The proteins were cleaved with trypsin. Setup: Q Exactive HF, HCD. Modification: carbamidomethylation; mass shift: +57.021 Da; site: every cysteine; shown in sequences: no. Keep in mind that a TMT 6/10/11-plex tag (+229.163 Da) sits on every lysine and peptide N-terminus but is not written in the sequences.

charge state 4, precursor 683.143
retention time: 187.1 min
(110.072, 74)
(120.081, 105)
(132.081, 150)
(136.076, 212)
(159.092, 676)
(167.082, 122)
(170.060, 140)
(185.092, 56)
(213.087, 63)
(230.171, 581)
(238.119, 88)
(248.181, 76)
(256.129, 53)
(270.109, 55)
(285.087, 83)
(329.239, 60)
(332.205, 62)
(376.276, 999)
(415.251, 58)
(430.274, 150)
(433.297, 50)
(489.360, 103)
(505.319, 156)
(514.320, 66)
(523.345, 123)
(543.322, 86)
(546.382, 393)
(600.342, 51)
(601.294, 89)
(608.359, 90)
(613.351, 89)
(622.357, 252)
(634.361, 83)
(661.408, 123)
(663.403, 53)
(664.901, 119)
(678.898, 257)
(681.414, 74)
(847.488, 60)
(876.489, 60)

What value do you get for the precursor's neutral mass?
2728.543 Da, calculated as (m/z − 1.00728) × 4.

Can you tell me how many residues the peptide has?
21 residues in total.

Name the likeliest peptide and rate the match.
  GGASKPEGTLPSAASIWDGLK [confident]

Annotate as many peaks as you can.
Imm-W (159.092); int PS-H2O (167.082); int PS (185.092); tag ion (230.171); int PSA-H2O (238.119); int PSA (256.129); y1 (376.276); b3 (415.251); b5^2 (430.274); y2 (489.360); b7^2 (543.322); y3 (546.382); b9-H2O^2 (613.351); b9^2 (622.357); y4 (661.408); b10^2 (678.898); y5 (847.488); b15-H2O^2 (876.489)